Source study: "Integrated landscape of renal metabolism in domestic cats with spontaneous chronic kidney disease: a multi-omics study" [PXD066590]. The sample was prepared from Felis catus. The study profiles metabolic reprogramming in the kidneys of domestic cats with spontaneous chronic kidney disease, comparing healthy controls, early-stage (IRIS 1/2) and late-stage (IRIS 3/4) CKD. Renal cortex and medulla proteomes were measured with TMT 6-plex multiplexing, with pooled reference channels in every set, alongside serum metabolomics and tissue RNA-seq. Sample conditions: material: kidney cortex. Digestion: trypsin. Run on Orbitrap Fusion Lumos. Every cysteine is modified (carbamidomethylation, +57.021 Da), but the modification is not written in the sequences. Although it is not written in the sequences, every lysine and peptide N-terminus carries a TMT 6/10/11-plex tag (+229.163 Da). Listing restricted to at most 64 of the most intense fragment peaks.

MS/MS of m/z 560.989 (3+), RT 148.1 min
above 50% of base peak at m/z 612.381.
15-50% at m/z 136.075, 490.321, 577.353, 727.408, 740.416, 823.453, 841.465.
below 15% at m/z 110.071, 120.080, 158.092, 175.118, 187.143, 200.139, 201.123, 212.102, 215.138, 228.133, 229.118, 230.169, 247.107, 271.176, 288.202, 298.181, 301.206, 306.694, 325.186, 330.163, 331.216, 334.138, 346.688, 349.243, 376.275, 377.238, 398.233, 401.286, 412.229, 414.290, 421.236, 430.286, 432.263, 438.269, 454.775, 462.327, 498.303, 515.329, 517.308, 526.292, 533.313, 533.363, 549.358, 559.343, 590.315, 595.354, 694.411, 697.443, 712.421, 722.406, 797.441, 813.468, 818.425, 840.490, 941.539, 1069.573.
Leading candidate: FLSYTLDPNLIR
Reliability: 99%
Calculated mass: 1679.9449 Da | Intensity explained: 86% | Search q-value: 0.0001 | Taxon: Felis catus | Order not fixed by the main ion series: none
Annotation: y1 at 175.118, y2 at 288.202, y3 at 401.286, y4 at 515.329, y5 at 612.381, y5(2+) at 306.694, y6 at 727.408, y7 at 840.490, y8 at 941.539, b1 at 377.238, b2 at 490.321, b3 at 577.353, b4 at 740.416, b5 at 841.465, b7 at 1069.573, y1-NH3 at 158.092, y2-NH3 at 271.176, y4-NH3 at 498.303, y5-NH3 at 595.354, y5-NH3(2+) at 298.181, b3-H2O at 559.343, b4-H2O at 722.406, b5-H2O at 823.453, a1 at 349.243, a2 at 462.327, a3 at 549.358, a4 at 712.421, a5 at 813.468, internal TL-CO at 187.143, internal NL-CO at 200.139, internal LS at 201.123, internal PN at 212.102, internal TL at 215.138, internal NL at 228.133, internal LD at 229.118, internal PNL at 325.186, internal TLD at 330.163, internal PNLI at 438.269, imm(F) at 120.080, imm(Y) at 136.075, whole tag at 230.169